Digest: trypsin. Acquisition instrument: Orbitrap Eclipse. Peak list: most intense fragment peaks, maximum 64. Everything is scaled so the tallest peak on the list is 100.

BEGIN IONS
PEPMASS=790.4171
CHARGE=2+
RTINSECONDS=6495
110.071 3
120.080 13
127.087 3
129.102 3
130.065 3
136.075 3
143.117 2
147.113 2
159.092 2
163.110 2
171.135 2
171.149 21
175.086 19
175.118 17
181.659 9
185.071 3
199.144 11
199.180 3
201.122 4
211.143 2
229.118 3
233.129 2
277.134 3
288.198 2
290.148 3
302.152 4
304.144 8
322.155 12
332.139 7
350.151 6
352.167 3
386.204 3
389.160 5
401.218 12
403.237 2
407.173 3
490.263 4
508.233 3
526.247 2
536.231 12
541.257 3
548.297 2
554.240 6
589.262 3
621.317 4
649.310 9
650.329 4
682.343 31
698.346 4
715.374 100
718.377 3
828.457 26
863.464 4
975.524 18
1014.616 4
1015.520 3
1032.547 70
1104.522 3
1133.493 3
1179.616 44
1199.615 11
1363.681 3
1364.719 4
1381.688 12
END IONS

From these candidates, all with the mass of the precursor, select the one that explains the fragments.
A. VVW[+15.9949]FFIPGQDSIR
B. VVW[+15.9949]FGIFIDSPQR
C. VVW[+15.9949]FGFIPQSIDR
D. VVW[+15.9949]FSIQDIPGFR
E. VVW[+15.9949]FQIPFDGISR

Select C (VVW[+15.9949]FGFIPQSIDR).

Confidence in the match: 90%
Assignments:
715.37  y6
1032.55  y9
1179.62  y10
682.34  y11-H2O^2
828.46  y7
171.15  a2
975.52  y8
175.12  y1
120.08  F immonium
401.22  b3
322.16  int(W[+15.9949]F-CO)
1381.69  y11
199.14  b2
350.15  int(W[+15.9949]F)
554.24  int(W[+15.9949]FGF)
302.15  int(VW[+15.9949])
698.35  y6-NH3
201.12  int(SI)
490.26  y4
352.17  int(FGF)
229.12  int(ID)
407.17  int(W[+15.9949]FG)
1363.68  y11-H2O
1015.52  y9-NH3
386.20  y3-NH3
290.15  y2
211.14  int(IP)
159.09  W immonium